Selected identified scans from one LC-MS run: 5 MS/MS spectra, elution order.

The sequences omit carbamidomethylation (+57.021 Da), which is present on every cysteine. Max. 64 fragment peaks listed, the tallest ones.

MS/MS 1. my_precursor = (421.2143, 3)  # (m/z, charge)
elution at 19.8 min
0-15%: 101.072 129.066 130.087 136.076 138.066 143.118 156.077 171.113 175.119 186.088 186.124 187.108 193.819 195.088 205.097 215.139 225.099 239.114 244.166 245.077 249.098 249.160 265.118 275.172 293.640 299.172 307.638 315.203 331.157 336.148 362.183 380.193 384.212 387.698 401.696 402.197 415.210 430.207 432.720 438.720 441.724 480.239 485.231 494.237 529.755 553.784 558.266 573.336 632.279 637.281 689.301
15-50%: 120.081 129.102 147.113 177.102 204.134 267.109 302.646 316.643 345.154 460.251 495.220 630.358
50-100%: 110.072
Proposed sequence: HEIN(+0.98)HGIGQAGK
Probability correct: 99%
Runners-up: none found
Modified residues: deamidation on N4
Precursor neutral mass: 1260.621 Da
Labelled peaks:
147.113,y1
204.134,y2
275.172,y3
460.251,y5
573.336,y6
630.358,y7
384.212,y8++
441.724,y9++
267.109,b2
380.193,b3
495.220,b4
632.279,b5
316.643,b5++
689.301,b6
345.154,b6++
401.696,b7++
430.207,b8++
494.237,b9++
529.755,b10++
558.266,b11++
129.102,y1-H2O
130.087,y1-NH3
186.124,y2-H2O
187.108,y2-NH3
553.784,y11-H2O++
249.098,b2-H2O
362.183,b3-H2O
307.638,b5-H2O++
336.148,b6-H2O++
485.231,b9-H2O++
239.114,a2
415.210,p-H2O+++
129.066,internal AG
143.118,internal GI-CO
171.113,internal GI
186.088,internal GQ
195.088,internal HG
299.172,internal IGQ
101.072,imm(Q)
110.072,imm(H)

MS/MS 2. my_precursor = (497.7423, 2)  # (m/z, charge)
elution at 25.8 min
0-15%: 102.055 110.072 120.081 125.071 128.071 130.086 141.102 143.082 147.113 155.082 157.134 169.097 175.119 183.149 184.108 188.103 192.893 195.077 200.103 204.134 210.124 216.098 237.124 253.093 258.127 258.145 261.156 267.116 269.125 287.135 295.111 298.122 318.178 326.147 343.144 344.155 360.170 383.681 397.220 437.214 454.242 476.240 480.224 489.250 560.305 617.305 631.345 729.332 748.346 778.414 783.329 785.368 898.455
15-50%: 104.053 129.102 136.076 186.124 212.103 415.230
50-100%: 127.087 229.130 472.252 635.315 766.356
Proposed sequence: (+43.01)-GKMYGPGGGK
Probability correct: 98%
Runners-up: none found
Modified residues: carbamylation on the N-terminus
Precursor neutral mass: 993.470 Da
Labelled peaks:
147.113,y1
204.134,y2
261.156,y3
318.178,y4
415.230,y5
472.252,y6
635.315,y7
766.356,y8
383.681,y8++
229.130,b2
360.170,b3
129.102,y1-H2O
130.086,y1-NH3
186.124,y2-H2O
212.103,b2-NH3
343.144,b3-NH3
127.087,internal GP-CO
155.082,internal GP
267.116,internal MY-CO
269.125,internal GPGG
295.111,internal MY
104.053,imm(M)
136.076,imm(Y)

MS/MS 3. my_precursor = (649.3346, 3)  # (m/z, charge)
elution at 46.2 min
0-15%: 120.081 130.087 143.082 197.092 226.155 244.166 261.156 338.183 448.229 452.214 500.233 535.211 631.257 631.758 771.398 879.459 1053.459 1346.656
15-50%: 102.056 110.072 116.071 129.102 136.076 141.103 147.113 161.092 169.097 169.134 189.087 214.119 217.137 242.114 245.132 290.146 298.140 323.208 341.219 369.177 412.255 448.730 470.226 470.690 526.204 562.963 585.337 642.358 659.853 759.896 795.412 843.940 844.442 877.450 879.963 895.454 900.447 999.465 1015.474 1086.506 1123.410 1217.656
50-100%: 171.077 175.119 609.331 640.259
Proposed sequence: STAPAEATPPKPGEAEAPPK
Probability correct: 99%
Runners-up: none found
Modified residues: none
Precursor neutral mass: 1944.982 Da
Labelled peaks:
147.113,y1
244.166,y2
341.219,y3
412.255,y4
895.454,y9
448.229,y9++
1217.656,y12
609.331,y12++
659.853,y13++
759.896,y15++
795.412,y16++
843.940,y17++
562.963,y17+++
879.459,y18++
189.087,b2
900.447,b19++
129.102,y1-H2O
130.087,y1-NH3
226.155,y2-H2O
323.208,y3-H2O
877.450,y9-H2O
171.077,b2-H2O
242.114,b3-H2O
161.092,a2
298.140,internal PAE
369.177,internal APAE
470.226,internal PAEAT
102.056,imm(E)
844.442,y17++ isotope
879.963,y18++ isotope

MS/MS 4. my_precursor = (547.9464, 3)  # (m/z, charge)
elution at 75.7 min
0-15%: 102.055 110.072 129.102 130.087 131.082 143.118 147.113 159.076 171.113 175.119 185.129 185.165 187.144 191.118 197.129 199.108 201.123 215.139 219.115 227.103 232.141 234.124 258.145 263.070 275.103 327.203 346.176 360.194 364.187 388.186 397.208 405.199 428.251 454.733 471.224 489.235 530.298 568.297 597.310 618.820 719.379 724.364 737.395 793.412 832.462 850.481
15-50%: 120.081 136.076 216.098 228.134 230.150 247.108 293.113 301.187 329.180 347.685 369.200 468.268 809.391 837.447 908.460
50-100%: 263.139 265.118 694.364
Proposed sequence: Q(+0.98)YLTGGLVDPEVHGR
Probability correct: 99%
Runners-up: none found
Modified residues: deamidation on Q1
Precursor neutral mass: 1640.817 Da
Labelled peaks:
175.119,y1
232.141,y2
369.200,y3
468.268,y4
597.310,y5
694.364,y6
347.685,y6++
809.391,y7
405.199,y7++
908.460,y8
454.733,y8++
568.297,y11++
618.820,y12++
293.113,b2
275.103,b2-H2O
388.186,b3-H2O
489.235,b4-H2O
102.055,a1
265.118,a2
131.082,internal TG-CO
143.118,internal GL-CO
159.076,internal TG
171.113,internal GL
187.144,internal LT-CO
197.129,internal LT-H2O
199.108,internal PE-CO
215.139,internal LT
216.098,internal TGG
227.103,internal PE
228.134,internal GGL
327.203,internal GGLV
329.180,internal LTGG
110.072,imm(H)
136.076,imm(Y)

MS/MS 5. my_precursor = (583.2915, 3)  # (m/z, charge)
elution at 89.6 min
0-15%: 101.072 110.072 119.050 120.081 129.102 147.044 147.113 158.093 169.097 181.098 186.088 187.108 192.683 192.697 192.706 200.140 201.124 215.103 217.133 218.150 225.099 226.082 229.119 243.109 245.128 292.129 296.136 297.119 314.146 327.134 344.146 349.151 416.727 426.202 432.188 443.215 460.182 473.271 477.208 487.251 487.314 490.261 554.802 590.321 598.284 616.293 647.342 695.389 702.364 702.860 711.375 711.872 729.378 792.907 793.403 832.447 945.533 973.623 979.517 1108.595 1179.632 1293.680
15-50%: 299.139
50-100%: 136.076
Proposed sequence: YYQNAYLHLRPFY
Probability correct: 99%
Runners-up: none found
Modified residues: none
Precursor neutral mass: 1746.853 Da
Labelled peaks:
426.202,y3
695.389,y5
832.447,y6
416.727,y6++
945.533,y7
473.271,y7++
1108.595,y8
554.802,y8++
1179.632,y9
590.321,y9++
1293.680,y10
647.342,y10++
711.375,y11++
792.907,y12++
327.134,b2
702.860,y11-NH3++
299.139,a2
158.093,internal NA-CO
186.088,internal NA
217.133,internal PF-CO
243.109,internal QN
245.128,internal PF
292.129,internal YQ
314.146,internal QNA
349.151,internal NAY
477.208,internal YQNA
101.072,imm(Q)
110.072,imm(H)
120.081,imm(F)
136.076,imm(Y)
711.872,y11++ isotope

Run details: The specimen is from Homo sapiens. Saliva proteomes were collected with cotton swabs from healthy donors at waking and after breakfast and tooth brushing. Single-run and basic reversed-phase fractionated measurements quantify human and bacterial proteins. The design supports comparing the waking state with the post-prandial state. The sample: material: saliva; clinical group: healthy; fraction: 4. The fragments were produced by HCD.